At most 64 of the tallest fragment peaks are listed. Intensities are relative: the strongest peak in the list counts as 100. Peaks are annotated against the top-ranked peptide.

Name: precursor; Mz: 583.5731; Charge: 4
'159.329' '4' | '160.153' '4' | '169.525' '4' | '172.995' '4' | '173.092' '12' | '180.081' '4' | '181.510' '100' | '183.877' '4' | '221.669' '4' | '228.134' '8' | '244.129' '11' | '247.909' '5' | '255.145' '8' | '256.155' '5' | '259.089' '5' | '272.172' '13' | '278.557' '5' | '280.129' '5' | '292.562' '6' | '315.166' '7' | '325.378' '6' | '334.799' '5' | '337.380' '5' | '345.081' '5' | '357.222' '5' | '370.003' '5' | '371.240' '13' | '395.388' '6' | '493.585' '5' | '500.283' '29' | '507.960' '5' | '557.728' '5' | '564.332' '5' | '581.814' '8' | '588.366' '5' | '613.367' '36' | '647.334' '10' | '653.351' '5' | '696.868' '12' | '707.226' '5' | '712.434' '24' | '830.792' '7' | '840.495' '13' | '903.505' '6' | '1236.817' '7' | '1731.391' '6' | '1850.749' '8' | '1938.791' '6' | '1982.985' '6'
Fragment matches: {"y2 +PR": 272.172, "y3 +V": 371.240, "y4 +E": 500.283, "y5 +L": 613.367, "y6 +V": 712.434, "y7 +Q": 840.495, "y15^3+": 564.332, "b2 +TA": 173.092, "b3 +A": 244.129, "b4 +A": 315.166, "b13^2+": 581.814, "b14^2+ +M": 647.334, "b15^2+ +V": 696.868, "y2-NH3": 255.145, "VQ internal": 228.134}
Rank 1: TAAAGPTAIHALSMVVQVLEVPR
Probability: 0.90
Modifications: none
Molecular formula: C103H175N29O30S
Bonds covered: 13 of 22
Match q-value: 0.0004
Source protein: Cyclic nucleotide-binding domain-containing protein (CHLRE_08g367950v5, A0A2K3DH11)
Position in protein: 76-98

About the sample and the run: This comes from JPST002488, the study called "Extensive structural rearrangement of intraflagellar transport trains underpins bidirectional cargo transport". Organism(s): Chlamydomonas reinhardtii. Peptides were produced with trypsin as the protease. Which instrument? Orbitrap Eclipse.